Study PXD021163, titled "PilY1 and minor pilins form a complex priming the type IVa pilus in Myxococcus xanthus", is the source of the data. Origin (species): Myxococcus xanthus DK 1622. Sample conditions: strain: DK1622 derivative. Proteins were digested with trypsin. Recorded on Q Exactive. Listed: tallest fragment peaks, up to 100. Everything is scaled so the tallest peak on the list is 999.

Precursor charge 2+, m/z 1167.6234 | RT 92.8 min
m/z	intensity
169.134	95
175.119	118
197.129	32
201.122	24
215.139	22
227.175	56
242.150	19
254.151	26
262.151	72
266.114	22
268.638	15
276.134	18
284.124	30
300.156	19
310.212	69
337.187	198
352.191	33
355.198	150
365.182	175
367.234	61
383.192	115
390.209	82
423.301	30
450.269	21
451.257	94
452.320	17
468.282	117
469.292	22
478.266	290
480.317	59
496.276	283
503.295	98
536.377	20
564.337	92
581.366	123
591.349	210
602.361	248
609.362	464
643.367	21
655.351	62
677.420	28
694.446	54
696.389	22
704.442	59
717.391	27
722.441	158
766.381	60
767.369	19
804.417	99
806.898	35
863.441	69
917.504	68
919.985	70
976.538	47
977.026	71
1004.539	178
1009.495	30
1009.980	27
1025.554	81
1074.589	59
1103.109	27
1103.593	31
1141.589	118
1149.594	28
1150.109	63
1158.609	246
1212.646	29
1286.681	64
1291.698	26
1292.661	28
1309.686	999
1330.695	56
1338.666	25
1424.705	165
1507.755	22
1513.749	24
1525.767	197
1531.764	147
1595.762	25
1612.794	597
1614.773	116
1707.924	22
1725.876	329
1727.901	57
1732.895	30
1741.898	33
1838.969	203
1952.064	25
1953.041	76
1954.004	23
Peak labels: {"169.134": "int(PV-CO)", "175.119": "y1", "197.129": "int(PV)", "201.122": "int(IS)", "227.175": "int(LL)", "242.150": "int(LQ)", "254.151": "int(GPV)", "262.151": "y2", "266.114": "b3-H2O", "284.124": "b3", "310.212": "int(PVL)", "355.198": "a4", "365.182": "b4-H2O", "367.234": "int(GPVL)", "383.192": "b4", "390.209": "y3", "468.282": "a5", "478.266": "b5-H2O", "496.276": "b5", "503.295": "y4", "536.377": "int(PVLLI)", "581.366": "a6", "591.349": "b6-H2O", "602.361": "y5", "609.362": "b6", "655.351": "y12 2+", "694.446": "a7", "704.442": "b7-H2O", "717.391": "y6", "722.441": "b7", "804.417": "y7", "806.898": "y15 2+", "863.441": "y16 2+", "917.504": "y8", "919.985": "y17 2+", "976.538": "y18 2+", "1004.539": "y9", "1025.554": "b10", "1074.589": "y20 2+", "1103.109": "y21 2+", "1141.589": "y10", "1158.609": "precursor-H2O 2+", "1212.646": "y11", "1292.661": "y12-NH3", "1309.686": "y12", "1330.695": "b13", "1424.705": "y13", "1507.755": "y14-H2O", "1525.767": "y14", "1595.762": "y15-NH3", "1612.794": "y15", "1725.876": "y16", "1732.895": "b17", "1838.969": "y17", "1952.064": "y18"}
Peptide call: EGPVLLISTDPAHSLSDVLQSR
How sure: firm, 99%
Mods: none; Chemical formula: C101H168N28O35; Calculated monoisotopic mass: 2333.2227 Da; Share of listed intensity explained: 81%; Cleavages seen: 21 of 21; Protein: arsenite-transporting ATPase (MXAN_4041, Q1D553); Position in protein: 374-395; Precursor neutral mass: 2333.232 Da; Residues the ladder does not order: none